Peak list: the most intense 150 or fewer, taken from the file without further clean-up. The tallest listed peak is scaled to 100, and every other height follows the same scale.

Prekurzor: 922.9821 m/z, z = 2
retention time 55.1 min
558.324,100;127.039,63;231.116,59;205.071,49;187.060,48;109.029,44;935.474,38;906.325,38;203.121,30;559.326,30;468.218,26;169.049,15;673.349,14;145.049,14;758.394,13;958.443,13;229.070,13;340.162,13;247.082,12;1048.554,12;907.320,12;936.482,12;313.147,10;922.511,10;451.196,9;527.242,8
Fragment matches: 558.32 is y6+, 673.35 is y7+, 935.47 is y9+, 1048.55 is y10+, 758.39 is y15++, 231.12 is b2+, 203.12 is a2+, 313.15 is internal PSGA, 340.16 is internal PGGQ, 468.22 is internal PGGQQ, 559.33 is y6+ iso1, 936.48 is y9+ iso1
Peptide call: VMVPGGQQIYVDPSGAVK
Confidence: 90%
Modified residues: none | Formula: C82H133N21O25S | Precursor error: -0.3 ppm | Backbone bonds with an ion: 6 of 17 | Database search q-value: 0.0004 | Source protein: IgE-binding protein (AFUA_6G00430, Q4W8Z7) | Location: 88-105 | Measured neutral mass: 1843.950 Da

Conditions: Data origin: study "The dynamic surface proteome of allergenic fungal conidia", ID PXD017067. For digestion, trypsin was used. Instrument of acquisition: Q Exactive.